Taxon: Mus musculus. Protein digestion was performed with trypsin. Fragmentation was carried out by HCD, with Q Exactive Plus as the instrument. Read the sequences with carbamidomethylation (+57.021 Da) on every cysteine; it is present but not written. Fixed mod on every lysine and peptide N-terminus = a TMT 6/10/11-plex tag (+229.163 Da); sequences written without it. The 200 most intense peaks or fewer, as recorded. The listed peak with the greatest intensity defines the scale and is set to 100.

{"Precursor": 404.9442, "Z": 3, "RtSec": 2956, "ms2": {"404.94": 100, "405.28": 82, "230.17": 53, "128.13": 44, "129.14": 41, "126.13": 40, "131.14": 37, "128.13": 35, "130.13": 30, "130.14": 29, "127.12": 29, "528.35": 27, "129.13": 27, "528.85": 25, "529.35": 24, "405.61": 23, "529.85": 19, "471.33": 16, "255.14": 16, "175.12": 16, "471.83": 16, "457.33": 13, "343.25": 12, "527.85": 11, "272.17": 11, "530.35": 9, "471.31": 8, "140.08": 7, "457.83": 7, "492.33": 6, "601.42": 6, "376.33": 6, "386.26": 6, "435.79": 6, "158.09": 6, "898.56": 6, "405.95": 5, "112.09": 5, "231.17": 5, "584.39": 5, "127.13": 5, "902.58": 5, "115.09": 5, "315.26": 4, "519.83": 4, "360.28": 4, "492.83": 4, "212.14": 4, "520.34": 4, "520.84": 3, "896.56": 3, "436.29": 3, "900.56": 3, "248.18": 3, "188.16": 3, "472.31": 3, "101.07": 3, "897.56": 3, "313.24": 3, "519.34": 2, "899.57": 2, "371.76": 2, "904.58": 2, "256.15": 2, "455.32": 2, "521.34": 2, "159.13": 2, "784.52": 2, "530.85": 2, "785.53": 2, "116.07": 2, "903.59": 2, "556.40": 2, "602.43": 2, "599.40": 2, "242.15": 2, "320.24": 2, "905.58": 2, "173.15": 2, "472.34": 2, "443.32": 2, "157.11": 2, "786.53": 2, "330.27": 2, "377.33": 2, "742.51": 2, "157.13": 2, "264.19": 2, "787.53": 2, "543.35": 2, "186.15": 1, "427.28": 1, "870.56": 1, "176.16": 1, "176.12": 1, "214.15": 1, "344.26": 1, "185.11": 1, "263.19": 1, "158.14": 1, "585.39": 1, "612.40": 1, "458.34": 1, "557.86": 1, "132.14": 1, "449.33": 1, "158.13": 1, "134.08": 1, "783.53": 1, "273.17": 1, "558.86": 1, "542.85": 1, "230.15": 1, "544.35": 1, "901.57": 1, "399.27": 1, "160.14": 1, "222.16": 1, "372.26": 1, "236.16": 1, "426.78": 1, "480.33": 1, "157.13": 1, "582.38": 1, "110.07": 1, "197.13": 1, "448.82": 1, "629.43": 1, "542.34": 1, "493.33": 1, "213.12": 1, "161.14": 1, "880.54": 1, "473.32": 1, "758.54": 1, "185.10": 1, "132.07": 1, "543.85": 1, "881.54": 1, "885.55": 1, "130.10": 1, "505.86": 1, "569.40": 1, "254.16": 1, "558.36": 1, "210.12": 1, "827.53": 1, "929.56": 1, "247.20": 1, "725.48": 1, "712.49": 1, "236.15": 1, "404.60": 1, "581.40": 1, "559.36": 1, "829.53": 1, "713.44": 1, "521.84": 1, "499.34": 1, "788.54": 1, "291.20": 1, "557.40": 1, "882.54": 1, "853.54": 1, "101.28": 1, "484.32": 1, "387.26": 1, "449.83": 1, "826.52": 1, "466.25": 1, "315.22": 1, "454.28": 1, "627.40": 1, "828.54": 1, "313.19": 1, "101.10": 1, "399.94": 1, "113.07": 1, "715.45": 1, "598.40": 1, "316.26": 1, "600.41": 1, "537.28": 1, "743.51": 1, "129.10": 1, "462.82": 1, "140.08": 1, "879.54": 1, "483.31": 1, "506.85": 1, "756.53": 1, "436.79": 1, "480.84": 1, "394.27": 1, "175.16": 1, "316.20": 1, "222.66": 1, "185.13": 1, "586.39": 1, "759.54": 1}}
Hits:
- LGAIPKR | 0.65
- LGAIKPR | 0.20
These differ by one swap of neighbours.
Observed mass: 1211.811 Da
Peaks accounted for (first sequence):
  112.09 R-NH3 immonium
  126.13 reporter
  127.12 reporter
  127.13 reporter
  128.13 reporter
  128.13 reporter
  129.13 reporter
  129.14 reporter
  130.13 reporter
  130.14 reporter
  131.14 reporter
  132.14 reporter M+1
  157.11 y1-H2O+
  158.09 y1-NH3+
  175.12 y1+
  176.12 y1+ M+1
  230.17 cleaved tag
  231.17 cleaved tag M+1
  315.22 y3++
  315.26 a1+
  316.26 a1+ M+1
  343.25 b1+
  344.26 b1+ M+1
  371.76 y4++
  372.26 y4++ M+1
  399.27 precursor-NH3+++
  404.94 precursor+++
  405.28 precursor+++ M+1
  405.61 precursor+++ M+2
  405.95 precursor+++ M+3
  427.28 y6-NH3++
  435.79 y6++
  436.29 y6++ M+1
  436.79 y6++ M+2
  443.32 a3+
  471.31 b3+
  472.31 b3+ M+1
  556.40 a4+
  557.40 a4+ M+1
  584.39 b4+
  585.39 b4+ M+1
  586.39 b4+ M+2
  612.40 y3-NH3+
  629.43 y3+
  725.48 y4-NH3+
  742.51 y4+
  743.51 y4+ M+1
  853.54 y6-NH3+
  870.56 y6+